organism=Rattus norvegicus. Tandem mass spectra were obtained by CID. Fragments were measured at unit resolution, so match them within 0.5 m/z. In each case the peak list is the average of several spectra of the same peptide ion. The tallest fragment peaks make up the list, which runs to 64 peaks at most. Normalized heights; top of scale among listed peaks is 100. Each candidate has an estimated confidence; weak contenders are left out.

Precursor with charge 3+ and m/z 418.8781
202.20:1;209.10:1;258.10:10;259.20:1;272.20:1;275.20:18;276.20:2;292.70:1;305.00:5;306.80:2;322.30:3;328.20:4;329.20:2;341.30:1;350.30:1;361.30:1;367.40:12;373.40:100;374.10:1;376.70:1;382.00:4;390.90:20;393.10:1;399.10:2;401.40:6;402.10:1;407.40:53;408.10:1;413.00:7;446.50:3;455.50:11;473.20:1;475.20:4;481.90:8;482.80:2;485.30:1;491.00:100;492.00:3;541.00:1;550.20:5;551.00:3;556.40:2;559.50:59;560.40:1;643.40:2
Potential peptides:
* HHAEHSAGRPR (prob. 99%)
Molecular formula: C51H79N23O15
Theoretical neutral mass: 1253.6126 Da
Backbone bonds with an ion: 5 of 10
Protein: Fibronectin (Fn1, P04937)
Stretches of unproven order: S6-R11
Annotated peaks: 275.20 [b2], 322.30 [y6 2+], 328.20 [b3-H2O], 367.40 [y10-H2O 3+], 373.40 [y10 3+], 390.90 [y7 2+], 413.00 [p-H2O 3+], 455.50 [y8 2+], 475.20 [b4], 481.90 [y9-H2O 2+], 491.00 [y9 2+], 559.50 [y10 2+]